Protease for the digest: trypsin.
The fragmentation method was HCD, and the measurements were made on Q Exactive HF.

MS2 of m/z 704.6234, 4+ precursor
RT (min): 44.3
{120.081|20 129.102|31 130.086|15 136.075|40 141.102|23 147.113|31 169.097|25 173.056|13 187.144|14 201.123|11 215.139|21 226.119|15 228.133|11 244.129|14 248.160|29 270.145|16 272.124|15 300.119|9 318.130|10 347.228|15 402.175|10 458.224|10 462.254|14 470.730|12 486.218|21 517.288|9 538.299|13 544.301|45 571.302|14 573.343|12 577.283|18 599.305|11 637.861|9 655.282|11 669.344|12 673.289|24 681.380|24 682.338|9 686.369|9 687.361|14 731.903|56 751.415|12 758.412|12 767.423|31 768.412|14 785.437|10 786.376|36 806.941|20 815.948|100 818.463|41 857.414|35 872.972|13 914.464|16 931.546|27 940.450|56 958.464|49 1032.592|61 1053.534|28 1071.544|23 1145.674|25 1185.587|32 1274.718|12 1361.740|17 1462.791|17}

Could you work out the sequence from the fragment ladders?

With a charge of 4+, the precursor at m/z 704.6234 amounts to 2814.464 Da as a neutral molecule.

y series from the C-terminal end, starting value H2O + H+ (19.018):
y1 147.113: +128.095 = K
y2 248.160: +101.047 = T
y3 347.228: +99.068 = V
y4 462.254: +115.026 = D
y5 577.283: +115.029 = D
y7 818.463: +241.180 = a gap consistent with K + L/I
y8 931.546: +113.083 = L/I
y9 1032.592: +101.046 = T
y10 1145.674: +113.082 = L/I
y11 1274.718: +129.044 = E
y12 1361.740: +87.022 = S
y13 1462.791: +101.051 = T
Gap between the last y ion and the whole peptide (MH+): 1352.68 = an unresolved gap

From a start of one proton (1.007), the b ions read from the N-terminal end:
b2 173.056: +172.049 = a gap consistent with D + G
b3 272.124: +99.068 = V
b? 673.289: +401.165 = an unresolved gap
b? 786.376: +113.087 = L/I
b? 857.414: +71.038 = A
b? 958.464: +101.050 = T
b? 1071.544: +113.080 = L/I
b? 1185.587: +114.043 = N

The complement of y 1462.791 lies 168.10 from b 1185.587: a gap consistent with A + P

That gives <gap 172.049>V<gap 401.165>LATLN<gap 168.10>TSELTL<gap 241.180>DDVTK; these steps do not settle the rest. L = Leu or Ile.

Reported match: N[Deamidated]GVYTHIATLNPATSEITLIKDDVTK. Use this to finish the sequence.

The gap of 172.049 is N[Deamidated]G, calculated 172.048.
The gap of 401.165 is YTH, calculated 401.170.
The gap of 168.10 is PA, calculated 168.090.
The gap of 241.180 is IK, calculated 241.179.
Calculated mass 2814.465 Da; observed 2814.464 Da.

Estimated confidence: secure
Assignments: y1 at 147.11, y2 at 248.16, y3 at 347.23, y4 at 462.25, y5 at 577.28, y7 at 818.46, y8 at 931.55, y9 at 1032.59, y10 at 1145.67, y10^2 at 573.34, y11 at 1274.72, y11^2 at 637.86, y12 at 1361.74, y12^2 at 681.38, y13 at 1462.79, y13^2 at 731.90, y14^2 at 767.42, y15^2 at 815.95, y15^3 at 544.30, y16^2 at 872.97, b2 at 173.06, b3 at 272.12, b6 at 673.29, b7 at 786.38, b8 at 857.41, b9 at 958.46, b10 at 1071.54, b11 at 1185.59, y1-18 at 129.10, y1-17 at 130.09, y6-18 at 687.36, y14-18^2 at 758.41, y15-18^2 at 806.94, b6-18 at 655.28, b9-18 at 940.45, b9-18^2 at 470.73, b10-18 at 1053.53, a3 at 244.13, internal PA-28 at 141.10, internal PA at 169.10, internal TL-28 at 187.14, internal VT at 201.12, internal TL at 215.14, internal LN at 228.13, internal PAT at 270.15, internal TSE-18 at 300.12, internal TSE at 318.13, internal YTH at 402.18, internal KDDV at 458.22, internal PATSE at 486.22, internal PATSEI at 599.31, imm Y at 136.08